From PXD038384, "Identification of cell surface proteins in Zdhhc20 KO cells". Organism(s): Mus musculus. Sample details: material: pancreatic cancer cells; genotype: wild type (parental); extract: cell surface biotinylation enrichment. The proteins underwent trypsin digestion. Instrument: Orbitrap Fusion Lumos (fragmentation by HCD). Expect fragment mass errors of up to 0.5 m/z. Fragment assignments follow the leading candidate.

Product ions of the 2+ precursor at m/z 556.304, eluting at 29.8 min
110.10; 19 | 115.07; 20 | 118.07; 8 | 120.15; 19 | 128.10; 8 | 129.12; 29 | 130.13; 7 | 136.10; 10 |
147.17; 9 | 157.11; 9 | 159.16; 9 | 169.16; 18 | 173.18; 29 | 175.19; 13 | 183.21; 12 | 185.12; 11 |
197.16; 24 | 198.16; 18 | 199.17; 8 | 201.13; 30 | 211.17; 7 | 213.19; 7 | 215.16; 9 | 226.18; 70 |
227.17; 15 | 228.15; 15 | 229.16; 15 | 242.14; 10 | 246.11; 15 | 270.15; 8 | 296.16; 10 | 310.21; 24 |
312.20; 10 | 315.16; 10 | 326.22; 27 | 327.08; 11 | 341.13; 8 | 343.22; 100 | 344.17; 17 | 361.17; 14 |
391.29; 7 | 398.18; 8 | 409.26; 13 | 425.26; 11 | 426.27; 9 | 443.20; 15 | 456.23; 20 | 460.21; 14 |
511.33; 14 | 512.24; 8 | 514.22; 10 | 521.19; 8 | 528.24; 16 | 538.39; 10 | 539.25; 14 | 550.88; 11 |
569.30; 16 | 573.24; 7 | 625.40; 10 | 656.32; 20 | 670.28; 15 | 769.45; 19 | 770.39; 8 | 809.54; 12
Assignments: y1 118.07, a2 173.18, b2-H2O 183.21, b2 201.13, y2-H2O 228.15, y2 246.11, b3-H2O 270.15, y3-NH3 326.22, y3 343.22, y4 456.23, b5 460.21, b6-H2O 539.25, b7 656.32, b8 769.45, b8 iso1 770.39
Candidate sequences: {"VTSGDPVLPQV": "confident, 99%"}
Formula: C49H82N12O17
Theoretical neutral mass: 1110.5921 Da
Explained intensity: 34%
Backbone bonds with an ion: 6 of 10
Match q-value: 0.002
Organism: Mus musculus